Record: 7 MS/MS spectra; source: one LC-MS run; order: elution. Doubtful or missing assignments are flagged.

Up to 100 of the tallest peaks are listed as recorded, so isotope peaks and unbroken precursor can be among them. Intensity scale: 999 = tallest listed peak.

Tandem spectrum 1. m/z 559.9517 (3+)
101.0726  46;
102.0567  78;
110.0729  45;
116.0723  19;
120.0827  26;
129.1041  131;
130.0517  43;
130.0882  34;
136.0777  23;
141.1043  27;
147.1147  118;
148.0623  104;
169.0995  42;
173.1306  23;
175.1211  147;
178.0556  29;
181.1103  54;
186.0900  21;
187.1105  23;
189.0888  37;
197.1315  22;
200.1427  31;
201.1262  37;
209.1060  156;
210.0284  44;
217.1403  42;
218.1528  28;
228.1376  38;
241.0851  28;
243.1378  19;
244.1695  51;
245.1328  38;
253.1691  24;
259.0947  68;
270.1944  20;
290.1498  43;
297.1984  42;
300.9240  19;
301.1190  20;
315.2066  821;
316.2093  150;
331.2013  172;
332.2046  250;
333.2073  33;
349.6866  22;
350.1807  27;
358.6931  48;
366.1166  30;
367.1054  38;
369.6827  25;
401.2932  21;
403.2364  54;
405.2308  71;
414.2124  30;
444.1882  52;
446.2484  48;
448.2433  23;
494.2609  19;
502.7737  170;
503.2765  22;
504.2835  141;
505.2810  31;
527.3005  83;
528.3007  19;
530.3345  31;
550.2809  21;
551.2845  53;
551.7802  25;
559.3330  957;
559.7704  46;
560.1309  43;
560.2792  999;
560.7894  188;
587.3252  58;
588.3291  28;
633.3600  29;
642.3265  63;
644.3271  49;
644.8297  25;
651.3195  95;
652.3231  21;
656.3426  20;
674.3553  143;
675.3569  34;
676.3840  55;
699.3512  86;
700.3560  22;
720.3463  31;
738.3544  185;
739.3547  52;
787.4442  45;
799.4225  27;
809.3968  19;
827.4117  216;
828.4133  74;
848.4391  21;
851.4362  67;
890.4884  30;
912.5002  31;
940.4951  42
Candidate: LREQN(deam)GQLSM(ox)TLDR
Confidence: 99%
Fragment assignments:
mz,ion
175.1211,y1 +R
290.1498,y2 +D
403.2364,y3 +L
504.2835,y4 +T
651.3195,y5 +M(ox)
738.3544,y6 +S
369.6827,y6++
851.4362,y7 +L
270.1944,b2 +LR
527.3005,b4 +EQ
642.3265,b5 +N(deam)
699.3512,b6 +G
350.1807,b6++
827.4117,b7 +Q
414.2124,b7++
940.4951,b8 +L
587.3252,y5-CH4SO
674.3553,y6-CH4SO
720.3463,y6-H2O
787.4442,y7-CH4SO
253.1691,b2-NH3
809.3968,b7-H2O
912.5002,a8
301.1190,internal QN(deam)G
101.0726,immonium Q
102.0567,immonium E
528.3007,b4 iso1
588.3291,y5-CH4SO iso1
652.3231,y5 iso1
675.3569,y6-CH4SO iso1
700.3560,b6 iso1
739.3547,y6 iso1
828.4133,b7 iso1

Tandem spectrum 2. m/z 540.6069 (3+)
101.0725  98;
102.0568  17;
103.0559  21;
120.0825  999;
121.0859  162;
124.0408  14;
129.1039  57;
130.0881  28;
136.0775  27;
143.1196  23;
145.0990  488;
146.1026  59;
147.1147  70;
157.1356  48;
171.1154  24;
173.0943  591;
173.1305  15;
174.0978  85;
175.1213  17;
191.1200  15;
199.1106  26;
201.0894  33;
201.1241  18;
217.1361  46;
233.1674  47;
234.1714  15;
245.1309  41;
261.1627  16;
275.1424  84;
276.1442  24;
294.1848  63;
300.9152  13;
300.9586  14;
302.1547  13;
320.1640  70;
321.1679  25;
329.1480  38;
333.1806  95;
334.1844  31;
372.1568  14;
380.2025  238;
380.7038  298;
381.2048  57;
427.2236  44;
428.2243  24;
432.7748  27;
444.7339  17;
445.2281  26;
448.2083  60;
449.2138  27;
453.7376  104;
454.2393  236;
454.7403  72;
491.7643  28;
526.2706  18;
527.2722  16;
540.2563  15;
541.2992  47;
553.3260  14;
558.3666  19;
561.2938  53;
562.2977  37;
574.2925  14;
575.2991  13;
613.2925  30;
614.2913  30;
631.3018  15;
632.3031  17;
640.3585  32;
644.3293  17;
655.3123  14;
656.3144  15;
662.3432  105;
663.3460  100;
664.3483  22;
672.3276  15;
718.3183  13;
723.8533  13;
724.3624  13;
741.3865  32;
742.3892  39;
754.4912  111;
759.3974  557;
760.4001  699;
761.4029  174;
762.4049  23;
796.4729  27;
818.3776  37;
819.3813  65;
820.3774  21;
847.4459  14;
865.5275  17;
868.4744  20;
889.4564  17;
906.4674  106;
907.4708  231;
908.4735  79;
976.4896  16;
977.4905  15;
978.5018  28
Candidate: TANEQVEFYKDFK via the M+1 peak
Confidence: 70%
Fragment assignments:
mz,ion
147.1147,y1 +K
294.1848,y2 +F
847.4459,y6
976.4896,y7 +E
723.8533,y11++
173.0943,b2 +TA
129.1039,y1-H2O
130.0881,y1-NH3
145.0990,a2
372.1568,internal NEQ
101.0725,immonium Q
102.0568,immonium E
120.0825,immonium F
136.0775,immonium Y
121.0859,immonium F iso1
146.1026,a2 iso1
174.0978,b2 iso1
977.4905,y7 iso1

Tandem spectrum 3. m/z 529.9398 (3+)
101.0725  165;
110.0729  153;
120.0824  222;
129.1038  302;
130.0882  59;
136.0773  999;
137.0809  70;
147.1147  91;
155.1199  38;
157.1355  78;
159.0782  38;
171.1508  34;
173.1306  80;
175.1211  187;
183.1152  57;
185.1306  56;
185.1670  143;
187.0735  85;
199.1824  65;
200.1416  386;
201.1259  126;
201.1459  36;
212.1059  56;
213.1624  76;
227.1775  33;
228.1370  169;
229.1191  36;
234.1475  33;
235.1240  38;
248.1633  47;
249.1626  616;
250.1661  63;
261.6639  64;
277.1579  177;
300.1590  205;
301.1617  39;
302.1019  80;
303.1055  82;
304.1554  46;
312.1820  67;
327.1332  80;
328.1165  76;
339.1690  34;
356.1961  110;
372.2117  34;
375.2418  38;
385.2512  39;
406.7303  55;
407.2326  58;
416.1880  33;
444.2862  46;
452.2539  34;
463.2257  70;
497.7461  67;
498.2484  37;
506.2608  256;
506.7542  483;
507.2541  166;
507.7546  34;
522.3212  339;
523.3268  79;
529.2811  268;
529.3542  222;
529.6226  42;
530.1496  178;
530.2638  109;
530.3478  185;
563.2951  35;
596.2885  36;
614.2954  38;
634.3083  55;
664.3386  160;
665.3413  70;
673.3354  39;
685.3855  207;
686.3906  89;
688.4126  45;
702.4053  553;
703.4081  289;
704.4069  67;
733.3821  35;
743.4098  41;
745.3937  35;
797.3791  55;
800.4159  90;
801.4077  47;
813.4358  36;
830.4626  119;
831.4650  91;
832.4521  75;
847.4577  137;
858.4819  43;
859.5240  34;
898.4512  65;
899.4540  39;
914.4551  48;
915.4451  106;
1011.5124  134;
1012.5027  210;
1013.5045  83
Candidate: YLADIPN(deam)DYPIHR
Confidence: 95%
Fragment assignments:
mz,ion
175.1211,y1 +R
312.1820,y2 +H
522.3212,y4 +PI
261.6639,y4++
685.3855,y5 +Y
800.4159,y6 +D
915.4451,y7 +N(deam)
1012.5027,y8 +P
506.7542,y8++
563.2951,y9++ +I
277.1579,b2 +YL
463.2257,b4 +AD
497.7461,y8-H2O++
249.1626,a2
300.1590,internal LAD
328.1165,internal PN(deam)D
110.0729,immonium H
136.0773,immonium Y
137.0809,immonium Y iso1
250.1661,a2 iso1
301.1617,internal LAD iso1
498.2484,y8-H2O++ iso1
507.2541,y8++ iso1
507.7546,y8++ iso2
523.3268,y4 iso1
686.3906,y5 iso1
1013.5045,y8 iso1

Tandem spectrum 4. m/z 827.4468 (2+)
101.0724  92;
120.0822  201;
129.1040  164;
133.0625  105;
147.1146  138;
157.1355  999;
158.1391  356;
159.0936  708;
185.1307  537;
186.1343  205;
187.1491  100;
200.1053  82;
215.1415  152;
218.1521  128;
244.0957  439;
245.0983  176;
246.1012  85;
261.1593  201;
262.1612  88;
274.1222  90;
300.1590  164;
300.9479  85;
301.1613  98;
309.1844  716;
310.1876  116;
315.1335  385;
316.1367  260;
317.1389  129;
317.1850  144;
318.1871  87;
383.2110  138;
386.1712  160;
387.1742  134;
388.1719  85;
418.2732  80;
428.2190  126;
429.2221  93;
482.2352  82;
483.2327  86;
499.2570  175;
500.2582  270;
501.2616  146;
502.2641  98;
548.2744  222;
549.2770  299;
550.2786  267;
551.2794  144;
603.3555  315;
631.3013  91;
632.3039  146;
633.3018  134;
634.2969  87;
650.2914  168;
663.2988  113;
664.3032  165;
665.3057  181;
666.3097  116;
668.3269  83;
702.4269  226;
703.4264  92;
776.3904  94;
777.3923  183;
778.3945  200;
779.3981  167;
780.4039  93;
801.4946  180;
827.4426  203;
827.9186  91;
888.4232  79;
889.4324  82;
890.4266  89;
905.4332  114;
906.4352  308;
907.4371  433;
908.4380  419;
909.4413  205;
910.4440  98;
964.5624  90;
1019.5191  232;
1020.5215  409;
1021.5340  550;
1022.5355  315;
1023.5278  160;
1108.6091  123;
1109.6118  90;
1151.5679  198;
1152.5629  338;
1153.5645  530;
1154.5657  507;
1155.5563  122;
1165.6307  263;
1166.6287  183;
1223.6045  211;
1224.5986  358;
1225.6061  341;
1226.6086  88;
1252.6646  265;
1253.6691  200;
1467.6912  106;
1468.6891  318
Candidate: LTWSGSGYVVGQTVAK via the M+1 peak
Confidence: 99%
Fragment assignments:
mz,ion
147.1146,y1 +K
218.1521,y2 +A
418.2732,y4 +TV
603.3555,y6 +GQ
702.4269,y7 +V
801.4946,y8 +V
964.5624,y9 +Y
1108.6091,y11 +SG
1165.6307,y12 +G
1252.6646,y13 +S
215.1415,b2 +LT
632.3039,b6
129.1040,y1-H2O
383.2110,b3-H2O
187.1491,a2
101.0724,immonium Q
159.0936,immonium W
633.3018,b6 iso1
703.4264,y7 iso1
1109.6118,y11 iso1
1166.6287,y12 iso1
1253.6691,y13 iso1

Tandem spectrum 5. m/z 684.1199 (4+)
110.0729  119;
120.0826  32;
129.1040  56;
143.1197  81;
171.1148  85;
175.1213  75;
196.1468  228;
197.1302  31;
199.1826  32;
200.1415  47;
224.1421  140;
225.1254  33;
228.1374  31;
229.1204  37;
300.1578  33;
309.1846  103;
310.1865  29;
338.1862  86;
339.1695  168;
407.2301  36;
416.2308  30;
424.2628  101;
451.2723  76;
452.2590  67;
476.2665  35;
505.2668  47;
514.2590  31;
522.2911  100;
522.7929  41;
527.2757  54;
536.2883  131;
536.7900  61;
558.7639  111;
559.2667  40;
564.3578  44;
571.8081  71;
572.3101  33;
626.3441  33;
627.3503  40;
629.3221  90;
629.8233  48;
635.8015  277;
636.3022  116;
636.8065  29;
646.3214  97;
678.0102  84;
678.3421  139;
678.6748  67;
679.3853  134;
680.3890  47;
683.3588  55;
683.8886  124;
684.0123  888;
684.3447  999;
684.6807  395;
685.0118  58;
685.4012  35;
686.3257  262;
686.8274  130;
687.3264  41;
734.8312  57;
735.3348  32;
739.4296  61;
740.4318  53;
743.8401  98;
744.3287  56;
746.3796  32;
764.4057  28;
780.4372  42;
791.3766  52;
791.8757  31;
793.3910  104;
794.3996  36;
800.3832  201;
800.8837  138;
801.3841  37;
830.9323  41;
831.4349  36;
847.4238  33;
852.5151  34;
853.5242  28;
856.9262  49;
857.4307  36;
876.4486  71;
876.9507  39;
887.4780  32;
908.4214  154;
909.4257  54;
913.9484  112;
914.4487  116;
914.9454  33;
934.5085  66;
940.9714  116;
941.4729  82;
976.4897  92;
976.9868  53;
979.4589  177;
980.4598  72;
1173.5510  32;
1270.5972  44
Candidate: no peptide assigned

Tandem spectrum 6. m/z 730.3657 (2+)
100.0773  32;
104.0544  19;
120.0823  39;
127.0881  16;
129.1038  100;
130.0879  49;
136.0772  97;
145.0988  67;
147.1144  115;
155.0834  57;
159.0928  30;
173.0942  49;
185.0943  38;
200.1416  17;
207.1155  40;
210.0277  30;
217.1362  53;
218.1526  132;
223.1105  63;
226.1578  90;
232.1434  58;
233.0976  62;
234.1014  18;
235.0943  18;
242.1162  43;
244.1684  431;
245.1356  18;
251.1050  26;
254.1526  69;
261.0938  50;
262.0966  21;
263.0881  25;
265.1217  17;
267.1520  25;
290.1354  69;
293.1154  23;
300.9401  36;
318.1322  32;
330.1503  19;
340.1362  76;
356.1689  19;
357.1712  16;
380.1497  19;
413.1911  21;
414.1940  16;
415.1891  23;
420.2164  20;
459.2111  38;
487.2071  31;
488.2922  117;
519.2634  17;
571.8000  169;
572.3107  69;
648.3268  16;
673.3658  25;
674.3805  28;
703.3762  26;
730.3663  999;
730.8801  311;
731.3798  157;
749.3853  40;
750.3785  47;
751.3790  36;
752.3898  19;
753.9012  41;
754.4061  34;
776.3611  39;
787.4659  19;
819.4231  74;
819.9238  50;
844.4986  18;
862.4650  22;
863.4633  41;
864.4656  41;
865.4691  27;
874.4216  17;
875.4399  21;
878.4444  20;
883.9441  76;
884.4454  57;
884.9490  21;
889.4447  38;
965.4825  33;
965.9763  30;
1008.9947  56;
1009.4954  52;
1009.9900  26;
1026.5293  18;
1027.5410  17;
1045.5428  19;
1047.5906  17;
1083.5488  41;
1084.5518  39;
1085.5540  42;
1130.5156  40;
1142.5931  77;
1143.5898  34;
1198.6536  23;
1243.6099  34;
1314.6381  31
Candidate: MWPGVIEQTAN(deam)GR
Confidence: 85%
Fragment assignments:
mz,ion
232.1434,y2 +GR
519.2634,y5 +TAN(deam)
776.3611,y7 +EQ
889.4447,y8 +I
1045.5428,y10 +GV
1142.5931,y11 +P
571.8000,y11++
318.1322,b2 +MW
415.1891,b3 +P
290.1354,a2
730.3663,prec++
104.0544,immonium M
159.0928,immonium W
1143.5898,y11 iso1

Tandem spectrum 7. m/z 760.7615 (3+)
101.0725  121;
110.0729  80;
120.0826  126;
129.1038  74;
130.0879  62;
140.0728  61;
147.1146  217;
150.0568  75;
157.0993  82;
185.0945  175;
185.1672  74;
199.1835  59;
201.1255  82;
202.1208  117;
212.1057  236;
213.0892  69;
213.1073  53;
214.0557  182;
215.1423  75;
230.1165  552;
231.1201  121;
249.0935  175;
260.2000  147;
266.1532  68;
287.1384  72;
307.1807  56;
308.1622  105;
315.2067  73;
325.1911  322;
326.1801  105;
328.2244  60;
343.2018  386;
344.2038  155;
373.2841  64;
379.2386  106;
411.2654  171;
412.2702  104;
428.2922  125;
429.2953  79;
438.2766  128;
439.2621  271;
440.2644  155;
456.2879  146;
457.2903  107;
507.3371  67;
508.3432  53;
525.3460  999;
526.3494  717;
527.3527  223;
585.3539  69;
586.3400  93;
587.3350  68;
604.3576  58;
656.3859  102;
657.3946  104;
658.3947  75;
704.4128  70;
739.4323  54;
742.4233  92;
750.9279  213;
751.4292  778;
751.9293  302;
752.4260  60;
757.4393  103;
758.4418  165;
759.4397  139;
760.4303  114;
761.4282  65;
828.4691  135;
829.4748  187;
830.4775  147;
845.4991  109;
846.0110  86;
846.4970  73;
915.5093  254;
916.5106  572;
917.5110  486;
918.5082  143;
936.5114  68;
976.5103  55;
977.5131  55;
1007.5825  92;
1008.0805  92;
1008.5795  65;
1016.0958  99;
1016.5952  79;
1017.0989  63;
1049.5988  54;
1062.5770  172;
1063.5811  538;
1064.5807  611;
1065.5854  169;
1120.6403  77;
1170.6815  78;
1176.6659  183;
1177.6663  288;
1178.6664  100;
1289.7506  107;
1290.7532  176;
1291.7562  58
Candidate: TM(ox)QNVAIVHVDVENNLLLLK via the M+1 peak
Confidence: 80%
Fragment assignments:
mz,ion
147.1146,y1 +K
260.2000,y2 +L
373.2841,y3 +L
1170.6815,y10
845.4991,y15++
1016.0958,y18++ +QNV
249.0935,b2 +TM(ox)
129.1038,y1-H2O
130.0879,y1-NH3
1007.5825,y18-NH3++
185.0945,b2-CH4SO
760.4303,prec+++
101.0725,immonium Q
110.0729,immonium H
1008.0805,y18-NH3++ iso1
1008.5795,y18-NH3++ iso2
1016.5952,y18++ iso1
1017.0989,y18++ iso2

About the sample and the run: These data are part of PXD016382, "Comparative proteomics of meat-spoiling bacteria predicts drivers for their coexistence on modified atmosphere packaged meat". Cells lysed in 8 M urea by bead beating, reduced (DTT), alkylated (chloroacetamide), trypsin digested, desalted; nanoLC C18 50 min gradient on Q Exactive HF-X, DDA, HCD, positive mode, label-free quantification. Recorded for this sample: material: bacterial cells; medium: meat simulation medium; time: exponential growth phase. Proteolytic enzyme: trypsin. Which instrument and fragmentation? Q Exactive HF-X and HCD.